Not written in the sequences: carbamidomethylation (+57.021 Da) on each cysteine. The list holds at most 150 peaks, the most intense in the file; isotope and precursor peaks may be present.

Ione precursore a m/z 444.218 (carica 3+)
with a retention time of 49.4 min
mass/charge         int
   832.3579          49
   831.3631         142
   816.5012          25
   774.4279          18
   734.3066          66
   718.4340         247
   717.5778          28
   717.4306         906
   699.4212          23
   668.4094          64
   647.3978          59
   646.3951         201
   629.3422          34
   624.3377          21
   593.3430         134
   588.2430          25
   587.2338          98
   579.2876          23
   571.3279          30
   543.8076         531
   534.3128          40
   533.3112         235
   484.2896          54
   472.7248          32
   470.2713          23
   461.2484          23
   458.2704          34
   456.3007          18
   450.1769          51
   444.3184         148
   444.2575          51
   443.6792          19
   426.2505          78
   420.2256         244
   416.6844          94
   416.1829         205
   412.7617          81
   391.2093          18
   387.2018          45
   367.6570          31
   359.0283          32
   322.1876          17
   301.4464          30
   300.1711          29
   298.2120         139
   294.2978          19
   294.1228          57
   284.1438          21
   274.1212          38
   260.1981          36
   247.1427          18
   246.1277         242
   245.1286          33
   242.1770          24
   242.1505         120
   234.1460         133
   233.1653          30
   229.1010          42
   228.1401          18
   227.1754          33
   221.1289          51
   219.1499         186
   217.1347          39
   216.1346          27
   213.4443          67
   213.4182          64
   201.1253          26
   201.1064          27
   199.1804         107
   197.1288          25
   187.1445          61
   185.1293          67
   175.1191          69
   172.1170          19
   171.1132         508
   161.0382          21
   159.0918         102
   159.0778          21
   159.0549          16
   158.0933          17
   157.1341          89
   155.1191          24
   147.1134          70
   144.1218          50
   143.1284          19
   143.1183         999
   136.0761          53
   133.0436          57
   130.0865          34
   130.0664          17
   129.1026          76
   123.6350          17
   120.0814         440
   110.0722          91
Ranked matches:
#1 CILLPFHCDR (very strong)
Modified residues: only the fixed ones | Share of listed intensity explained: 20% | Bonds covered: 7 of 9 | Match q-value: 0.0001 | Protein: Low-density lipoprotein receptor-related protein 2 (lrp2b, A0A8M9Q8X3) | Species: Danio rerio | Order not fixed by the main ion series: C1-I2, C8-D9
Assigned peaks:
  175.12 y1
  450.18 y3
  587.23 y4
  294.12 y4^2
  734.31 y5
  367.66 y5^2
  831.36 y6
  416.18 y6^2
  472.72 y7^2
  274.12 b2
  387.20 b3
  158.09 y1-NH3
  133.04 a1
  246.13 a2
  110.07 immonium H
  120.08 immonium F
  416.68 y6^2 M+1

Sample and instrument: Sample from Danio rerio. Recorded for this sample: material: gastrointestinal tract. The peptides come from proteins digested with trypsin. For these measurements the instrument was Q Exactive HF and fragmentation was done by HCD.